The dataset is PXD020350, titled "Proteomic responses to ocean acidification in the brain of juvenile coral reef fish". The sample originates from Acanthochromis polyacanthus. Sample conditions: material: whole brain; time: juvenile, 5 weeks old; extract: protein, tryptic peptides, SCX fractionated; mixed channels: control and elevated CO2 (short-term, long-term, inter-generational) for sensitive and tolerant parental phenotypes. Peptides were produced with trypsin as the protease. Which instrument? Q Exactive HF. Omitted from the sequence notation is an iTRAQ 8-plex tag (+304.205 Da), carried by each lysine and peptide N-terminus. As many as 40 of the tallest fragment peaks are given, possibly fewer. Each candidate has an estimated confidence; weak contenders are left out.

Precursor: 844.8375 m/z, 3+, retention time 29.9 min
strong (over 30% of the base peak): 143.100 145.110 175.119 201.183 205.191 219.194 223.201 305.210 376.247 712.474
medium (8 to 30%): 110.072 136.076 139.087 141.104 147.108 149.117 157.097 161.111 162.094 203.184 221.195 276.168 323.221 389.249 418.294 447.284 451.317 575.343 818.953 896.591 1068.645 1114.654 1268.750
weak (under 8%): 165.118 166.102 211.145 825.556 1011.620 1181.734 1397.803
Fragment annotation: 175.119 y1; 276.168 y2; 389.249 y3; 712.474 y6; 825.556 y7; 896.591 y8; 1011.620 y9; 1068.645 y10; 1181.734 y11; 1268.750 y12; 1397.803 y13; 376.247 b1; 447.284 b2; 575.343 b3; 818.953 b10 2+
Best candidate: AAQKQESLGDALPLIITR (0.99)
PTMs: only the fixed ones; Chemical formula: C98[13C]14H194N30[15N]2O33; Theoretical neutral mass: 2531.4896 Da; Backbone bonds with an ion: 14 of 17; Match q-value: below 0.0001; Precursor neutral mass: 2531.491 Da